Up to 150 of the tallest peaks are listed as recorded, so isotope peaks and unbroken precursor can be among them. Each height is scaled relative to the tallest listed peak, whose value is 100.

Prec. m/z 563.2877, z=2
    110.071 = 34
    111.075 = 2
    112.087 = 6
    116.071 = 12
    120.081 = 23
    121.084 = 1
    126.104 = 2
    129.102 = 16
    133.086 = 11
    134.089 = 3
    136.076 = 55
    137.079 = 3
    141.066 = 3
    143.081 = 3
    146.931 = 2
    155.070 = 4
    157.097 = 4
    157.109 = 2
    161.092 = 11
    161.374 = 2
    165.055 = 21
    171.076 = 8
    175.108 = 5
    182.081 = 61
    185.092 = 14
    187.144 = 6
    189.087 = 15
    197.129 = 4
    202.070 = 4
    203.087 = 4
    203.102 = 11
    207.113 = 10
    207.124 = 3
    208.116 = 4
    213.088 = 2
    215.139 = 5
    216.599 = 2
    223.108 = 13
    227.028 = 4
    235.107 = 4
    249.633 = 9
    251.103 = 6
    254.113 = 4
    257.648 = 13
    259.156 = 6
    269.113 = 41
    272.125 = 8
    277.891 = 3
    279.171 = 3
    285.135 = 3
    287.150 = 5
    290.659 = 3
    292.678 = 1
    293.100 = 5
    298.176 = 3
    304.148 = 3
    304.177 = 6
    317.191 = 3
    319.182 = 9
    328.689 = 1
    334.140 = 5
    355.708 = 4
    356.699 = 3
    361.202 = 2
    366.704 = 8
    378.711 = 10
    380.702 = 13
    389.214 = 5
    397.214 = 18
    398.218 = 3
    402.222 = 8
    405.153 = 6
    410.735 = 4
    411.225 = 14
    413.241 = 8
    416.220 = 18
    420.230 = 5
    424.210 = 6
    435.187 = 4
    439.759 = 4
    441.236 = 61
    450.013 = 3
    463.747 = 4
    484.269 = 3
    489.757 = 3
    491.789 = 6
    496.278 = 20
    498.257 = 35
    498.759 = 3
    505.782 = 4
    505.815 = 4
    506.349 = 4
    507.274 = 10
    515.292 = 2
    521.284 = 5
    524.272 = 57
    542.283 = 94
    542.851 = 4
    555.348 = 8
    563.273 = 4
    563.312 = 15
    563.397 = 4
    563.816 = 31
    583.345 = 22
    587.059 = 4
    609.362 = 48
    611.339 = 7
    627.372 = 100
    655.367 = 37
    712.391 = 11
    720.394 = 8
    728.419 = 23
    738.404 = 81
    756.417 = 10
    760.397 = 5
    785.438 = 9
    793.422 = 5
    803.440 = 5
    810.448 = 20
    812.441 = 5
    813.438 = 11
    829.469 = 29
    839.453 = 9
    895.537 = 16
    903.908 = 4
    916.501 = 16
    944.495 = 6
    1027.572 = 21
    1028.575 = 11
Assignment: RFHTITTSY
Reliability: 99%
Mods: none
Theoretical neutral mass: 1124.5615 Da
Matched intensity: 54%
Cleavages seen: 7 of 8
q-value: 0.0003
Measured neutral mass: 1124.561 Da
Residues the ladder does not order: R1-F2
Peaks accounted for: H immonium 110.071; H immonium M+1 111.075; R-NH3 immonium 112.087; F immonium 120.081; F immonium M+1 121.084; Y immonium 136.076; Y immonium M+1 137.079; int TS-CO 161.092; int TS-H2O 171.076; int TT-CO 175.108; y1 182.081; int TT-H2O 185.092; int TI-CO 187.144; int TS 189.087; int TI-H2O 197.129; int TT 203.102; int TI 215.139; y2-H2O 251.103; y2 269.113; int FH 285.135; b2-NH3 287.150; b2 304.177; b5-H2O²⁺ 319.182; b6²⁺ 378.711; a3 413.241; b7-H2O²⁺ 420.230; b3-NH3 424.210; b3 441.236; b8-H2O²⁺ 463.747; b4-H2O 524.272; b4 542.283; a5 627.372; b5 655.367; a6 728.419; b6-H2O 738.404; b6 756.417; b7-H2O 839.453; a8 916.501; b8 944.495

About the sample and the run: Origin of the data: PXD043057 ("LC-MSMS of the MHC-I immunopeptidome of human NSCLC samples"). The material is from Homo sapiens. Recorded for this sample: material: lung tumor tissue; clinical group: non-small cell lung carcinoma; extract: MHC class I immunoprecipitation (W6/32), eluted peptides. Enzyme field: none; sample not digested. Data were collected on orbitrap.